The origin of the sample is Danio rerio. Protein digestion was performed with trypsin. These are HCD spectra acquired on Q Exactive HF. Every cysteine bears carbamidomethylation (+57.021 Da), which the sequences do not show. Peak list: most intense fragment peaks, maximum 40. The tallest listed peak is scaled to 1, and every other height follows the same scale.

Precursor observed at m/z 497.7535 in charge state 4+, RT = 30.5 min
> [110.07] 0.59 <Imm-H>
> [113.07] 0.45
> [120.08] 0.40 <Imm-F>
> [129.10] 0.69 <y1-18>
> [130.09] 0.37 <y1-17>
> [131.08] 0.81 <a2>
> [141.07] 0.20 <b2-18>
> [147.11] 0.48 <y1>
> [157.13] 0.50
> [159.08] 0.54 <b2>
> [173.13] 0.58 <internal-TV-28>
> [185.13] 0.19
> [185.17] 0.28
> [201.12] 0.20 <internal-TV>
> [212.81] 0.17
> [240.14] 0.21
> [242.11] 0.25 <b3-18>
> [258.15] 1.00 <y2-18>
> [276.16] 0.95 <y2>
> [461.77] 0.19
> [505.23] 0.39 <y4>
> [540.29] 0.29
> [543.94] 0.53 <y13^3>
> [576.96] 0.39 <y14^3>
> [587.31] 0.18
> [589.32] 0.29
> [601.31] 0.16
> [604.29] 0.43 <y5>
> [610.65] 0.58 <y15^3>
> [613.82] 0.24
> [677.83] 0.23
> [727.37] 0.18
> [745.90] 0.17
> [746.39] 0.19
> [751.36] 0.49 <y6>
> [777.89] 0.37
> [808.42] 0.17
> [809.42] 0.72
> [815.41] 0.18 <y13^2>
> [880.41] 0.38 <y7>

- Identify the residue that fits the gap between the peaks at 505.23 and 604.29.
  Spacing 99.06 -> valine (V), residue mass 99.07.

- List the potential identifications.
  GTTVVRPM[+15.9949]LHEFVNDEK
Match confidence: 0.99

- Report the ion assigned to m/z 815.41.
  m/z 815.41 is labelled y13^2, which refers to the last 13 residues (VRPMLHEFVNDEK), charge 2+.